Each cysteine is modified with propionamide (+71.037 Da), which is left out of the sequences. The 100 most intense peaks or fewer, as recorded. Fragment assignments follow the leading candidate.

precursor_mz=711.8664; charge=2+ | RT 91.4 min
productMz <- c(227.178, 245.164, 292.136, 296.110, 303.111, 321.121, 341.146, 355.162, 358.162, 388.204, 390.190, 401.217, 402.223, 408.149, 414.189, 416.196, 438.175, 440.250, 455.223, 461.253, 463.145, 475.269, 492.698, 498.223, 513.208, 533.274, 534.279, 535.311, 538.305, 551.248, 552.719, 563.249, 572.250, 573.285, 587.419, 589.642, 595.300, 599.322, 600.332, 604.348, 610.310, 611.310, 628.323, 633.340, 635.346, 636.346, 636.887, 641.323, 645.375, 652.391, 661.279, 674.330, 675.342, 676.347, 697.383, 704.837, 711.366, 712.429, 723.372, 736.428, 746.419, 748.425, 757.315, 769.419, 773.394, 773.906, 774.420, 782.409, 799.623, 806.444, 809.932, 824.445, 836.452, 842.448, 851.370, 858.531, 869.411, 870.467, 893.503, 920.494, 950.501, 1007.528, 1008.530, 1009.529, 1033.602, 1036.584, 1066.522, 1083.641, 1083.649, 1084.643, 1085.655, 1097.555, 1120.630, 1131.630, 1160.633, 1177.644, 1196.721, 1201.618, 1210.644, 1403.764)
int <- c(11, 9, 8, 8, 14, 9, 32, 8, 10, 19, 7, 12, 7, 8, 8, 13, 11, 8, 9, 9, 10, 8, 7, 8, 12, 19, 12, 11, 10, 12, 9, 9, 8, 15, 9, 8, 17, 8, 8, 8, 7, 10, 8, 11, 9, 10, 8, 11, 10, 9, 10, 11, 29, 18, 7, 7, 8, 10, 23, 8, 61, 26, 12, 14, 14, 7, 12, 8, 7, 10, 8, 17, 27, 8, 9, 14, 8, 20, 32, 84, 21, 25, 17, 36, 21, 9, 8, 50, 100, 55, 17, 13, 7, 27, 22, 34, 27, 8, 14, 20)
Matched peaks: y5 633.340 | y6 746.419 | y7 893.503 | y8 1007.528 | y9 1120.630 | y10 1177.644 | b3 303.111 | b4 416.196 | y3-NH3 388.204 | y10-NH3 1160.633 | b5-NH3 513.208 | y8 iso1 1008.530
Matches:
#1 ACGLNFIDLMVR	99%
PTMs: only the fixed ones
Matched intensity: 17%
Source protein: Synaptic vesicle membrane protein VAT-1 homolog-like (VAT1L, Q9HCJ6)
Precursor neutral mass: 1421.718 Da

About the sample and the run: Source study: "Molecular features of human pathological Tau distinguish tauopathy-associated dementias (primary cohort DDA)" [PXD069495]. This sample is of Homo sapiens origin. Pathological Tau was isolated from post-mortem brains of people with different tauopathies (Alzheimer disease, familial AD, chronic traumatic encephalopathy, corticobasal degeneration, Pick's disease, progressive supranuclear palsy, dementia with Lewy bodies) and healthy controls to map disease-specific post-translational modifications. This subset holds data-dependent acquisition runs of sarkosyl-insoluble Tau fractions from Alzheimer disease and chronic traumatic encephalopathy cases. Recorded for this sample: material: cerebral cortex; clinical group: chronic traumatic encephalopathy; extract: sarkosyl-insoluble fraction. For digestion, trypsin was used. Run on timsTOF Pro.